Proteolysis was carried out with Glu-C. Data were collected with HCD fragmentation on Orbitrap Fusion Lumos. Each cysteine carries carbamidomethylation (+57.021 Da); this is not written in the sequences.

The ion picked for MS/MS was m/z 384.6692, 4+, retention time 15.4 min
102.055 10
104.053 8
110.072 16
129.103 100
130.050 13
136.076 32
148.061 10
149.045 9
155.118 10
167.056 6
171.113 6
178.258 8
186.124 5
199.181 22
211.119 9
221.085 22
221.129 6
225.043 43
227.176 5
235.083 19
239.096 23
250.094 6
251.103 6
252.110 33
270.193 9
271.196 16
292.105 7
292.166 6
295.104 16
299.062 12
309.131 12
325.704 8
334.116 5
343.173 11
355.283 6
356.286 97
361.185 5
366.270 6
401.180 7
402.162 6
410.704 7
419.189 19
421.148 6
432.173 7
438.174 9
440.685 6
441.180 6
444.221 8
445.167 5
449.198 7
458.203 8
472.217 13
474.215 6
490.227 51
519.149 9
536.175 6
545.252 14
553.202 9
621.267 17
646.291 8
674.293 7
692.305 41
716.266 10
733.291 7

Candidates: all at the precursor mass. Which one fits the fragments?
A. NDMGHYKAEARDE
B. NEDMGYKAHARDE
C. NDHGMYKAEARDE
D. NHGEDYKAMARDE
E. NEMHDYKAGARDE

D, that is, NHGEDYKAMARDE. The b and y ions that match come to 3 for A, 3 for B, 3 for C, 12 for D and 3 for E.

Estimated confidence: high
Explained peaks:
102.055  E immonium
104.053  M immonium
110.072  H immonium
130.050  y1-18
136.076  Y immonium
148.061  y1
235.083  b2-17
252.110  b2
292.105  b3-17
309.131  b3
343.173  internal-ARD
401.180  y3-18
402.162  y3-17
410.704  y7^2
419.189  y3
421.148  b4-17
438.174  b4
449.198  b8-18^2
458.203  b8^2
472.217  y4-18
474.215  internal-MARD
490.227  y4
536.175  b5-17
553.202  b5
621.267  y5
674.293  y6-18
692.305  y6
716.266  b6